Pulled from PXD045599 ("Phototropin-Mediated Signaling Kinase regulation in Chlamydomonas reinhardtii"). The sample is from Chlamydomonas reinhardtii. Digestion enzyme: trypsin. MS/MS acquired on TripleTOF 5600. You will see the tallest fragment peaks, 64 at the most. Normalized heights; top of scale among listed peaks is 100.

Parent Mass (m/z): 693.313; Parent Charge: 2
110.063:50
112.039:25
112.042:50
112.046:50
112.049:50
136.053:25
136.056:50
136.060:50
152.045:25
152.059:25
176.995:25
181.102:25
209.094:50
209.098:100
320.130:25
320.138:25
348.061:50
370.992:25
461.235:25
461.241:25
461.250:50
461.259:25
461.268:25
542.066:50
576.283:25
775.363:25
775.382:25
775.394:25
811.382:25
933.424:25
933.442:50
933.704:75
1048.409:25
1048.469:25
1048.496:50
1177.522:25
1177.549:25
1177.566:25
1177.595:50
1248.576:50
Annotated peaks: 320.138: b3-H2O | 461.250: y5 | 576.283: y6 | 775.363: y9 | 933.442: y11 | 1048.469: y12 | 1177.522: y13 | 1248.576: y14
Hits:
1. HAEDSAGAADAAGSR, 0.90
Mods: none
Elemental formula: C53H84N20O24
Calculated mass: 1384.5967 Da
Protein's organism: Chlamydomonas reinhardtii
Order not shown by the fragments: S5-A6, G7-A9, A11-R15